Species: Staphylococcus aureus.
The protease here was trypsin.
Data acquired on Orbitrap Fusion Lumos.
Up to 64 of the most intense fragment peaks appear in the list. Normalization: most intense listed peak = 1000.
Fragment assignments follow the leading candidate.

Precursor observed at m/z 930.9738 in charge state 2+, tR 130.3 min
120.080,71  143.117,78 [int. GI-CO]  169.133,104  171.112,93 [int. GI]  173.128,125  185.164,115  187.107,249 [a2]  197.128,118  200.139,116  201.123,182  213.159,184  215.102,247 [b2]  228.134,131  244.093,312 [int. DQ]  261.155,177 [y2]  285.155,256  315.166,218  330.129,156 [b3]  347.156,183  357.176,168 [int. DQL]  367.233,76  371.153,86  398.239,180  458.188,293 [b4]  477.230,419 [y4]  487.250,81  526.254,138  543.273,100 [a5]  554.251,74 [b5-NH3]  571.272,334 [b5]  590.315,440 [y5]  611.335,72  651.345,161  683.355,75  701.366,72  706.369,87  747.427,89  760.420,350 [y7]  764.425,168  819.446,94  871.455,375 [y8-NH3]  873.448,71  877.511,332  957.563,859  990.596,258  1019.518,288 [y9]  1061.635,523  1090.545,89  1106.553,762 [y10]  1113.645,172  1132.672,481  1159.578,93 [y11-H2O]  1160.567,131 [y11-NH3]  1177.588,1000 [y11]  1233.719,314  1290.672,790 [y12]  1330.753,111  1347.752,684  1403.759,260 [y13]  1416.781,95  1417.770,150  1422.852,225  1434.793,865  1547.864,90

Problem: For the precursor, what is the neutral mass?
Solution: Using (m/z − 1.00728) × 2, the mass is 1859.933 Da.

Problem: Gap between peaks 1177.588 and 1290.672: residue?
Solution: The two peaks differ by 113.084; this matches leucine or isoleucine (L/I), residue mass 113.084.

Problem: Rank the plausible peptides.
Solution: DVDQLLASMQGILSENK
Confidence: near certain
Runners-up: none in contention
Likely co-fragmented peptide: SLNLSNTAALLIYEALR/2 at m/z 931.53, with b2 201.123, b3 315.166, y5 651.345, y6 764.425, y7 877.511, y8 990.596, y9 1061.635, y10 1132.672, y11 1233.719, y13 1434.793